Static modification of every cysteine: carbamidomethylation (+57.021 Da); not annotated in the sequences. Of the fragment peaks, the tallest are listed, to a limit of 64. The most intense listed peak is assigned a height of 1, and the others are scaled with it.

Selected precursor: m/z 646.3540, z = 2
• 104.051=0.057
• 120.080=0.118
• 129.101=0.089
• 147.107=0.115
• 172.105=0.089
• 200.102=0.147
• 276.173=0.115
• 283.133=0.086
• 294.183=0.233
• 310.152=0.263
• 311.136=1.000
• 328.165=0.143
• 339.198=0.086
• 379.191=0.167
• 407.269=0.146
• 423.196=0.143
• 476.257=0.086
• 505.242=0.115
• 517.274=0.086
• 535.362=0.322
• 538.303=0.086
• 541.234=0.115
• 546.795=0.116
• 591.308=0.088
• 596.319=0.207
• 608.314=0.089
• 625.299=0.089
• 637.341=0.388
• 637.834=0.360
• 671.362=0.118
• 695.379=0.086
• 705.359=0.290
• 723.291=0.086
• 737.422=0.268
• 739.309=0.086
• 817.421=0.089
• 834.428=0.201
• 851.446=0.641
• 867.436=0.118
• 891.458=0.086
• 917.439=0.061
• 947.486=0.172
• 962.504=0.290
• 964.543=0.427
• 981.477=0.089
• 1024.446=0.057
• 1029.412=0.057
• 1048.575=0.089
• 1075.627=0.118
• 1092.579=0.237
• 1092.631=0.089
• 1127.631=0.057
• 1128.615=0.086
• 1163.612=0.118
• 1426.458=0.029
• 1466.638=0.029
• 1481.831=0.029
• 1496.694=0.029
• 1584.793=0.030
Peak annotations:
mz,ion
294.183,y2
407.269,y3
535.362,y4
737.422,y6
851.446,y7
964.543,y8
546.795,y9++
200.102,b2
328.165,b3
129.101,y1-H2O
276.173,y2-H2O
834.428,y7-NH3
538.303,y9-NH3++
310.152,b3-H2O
311.136,b3-NH3
625.299,b6-NH3
867.436,b8-H2O
172.105,a2
637.341,prec-H2O++
637.834,prec-NH3++
120.080,imm. F
Suggested sequence: QAQLNSDKLFK
Confidence: firm
Mods: none
Calculated monoisotopic mass: 1290.6932 Da
Bonds covered: 7 of 10
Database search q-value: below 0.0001
Order taken from the database: Q1-A2, S6-D7, F10-K11

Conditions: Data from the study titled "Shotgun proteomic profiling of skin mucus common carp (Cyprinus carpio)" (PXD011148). Organism of origin: Cyprinus carpio. Experimental condition: material: skin mucus; treatment: non-exposed control; group: non-exposed control. Proteins were cut into peptides with trypsin. MS/MS acquired on TripleTOF 5600.